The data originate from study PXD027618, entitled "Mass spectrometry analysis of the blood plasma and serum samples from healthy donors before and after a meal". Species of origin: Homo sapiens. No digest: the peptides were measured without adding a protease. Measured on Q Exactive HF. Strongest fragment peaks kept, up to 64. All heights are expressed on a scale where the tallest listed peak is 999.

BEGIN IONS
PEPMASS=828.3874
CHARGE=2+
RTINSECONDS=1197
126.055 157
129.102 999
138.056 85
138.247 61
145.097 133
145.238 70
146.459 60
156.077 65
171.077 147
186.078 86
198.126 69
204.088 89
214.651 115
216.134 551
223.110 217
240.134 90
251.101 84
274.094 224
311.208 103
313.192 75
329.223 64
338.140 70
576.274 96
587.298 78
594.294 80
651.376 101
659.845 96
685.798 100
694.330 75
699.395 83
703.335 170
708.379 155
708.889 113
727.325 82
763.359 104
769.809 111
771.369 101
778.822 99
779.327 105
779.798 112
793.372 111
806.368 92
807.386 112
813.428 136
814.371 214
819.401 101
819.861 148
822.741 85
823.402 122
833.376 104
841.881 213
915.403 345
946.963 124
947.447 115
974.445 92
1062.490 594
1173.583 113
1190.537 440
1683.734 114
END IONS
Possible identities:
1) SYSKQFTSSTSYNR, 0.99
Modifications: none | Molecular formula: C71H106N20O26 | Calculated mass: 1654.7587 Da | Cleavages seen: 7 of 13 | Species: Homo sapiens | Neutral mass: 1654.760 Da | Order taken from the database: S1-Y2, S9-R14
Fragment ions: 727.325 -> y(6); 814.371 -> y(7) +S; 915.403 -> y(8) +T; 1062.490 -> y(9) +F; 1190.537 -> y(10) +Q; 703.335 -> y(12)^2 +SK; 251.101 -> b(2) +SY; 338.140 -> b(3) +S; 594.294 -> b(5) +KQ; 694.330 -> y(12)-18^2; 576.274 -> b(5)-18; 223.110 -> a(2); 819.861 -> p-17^2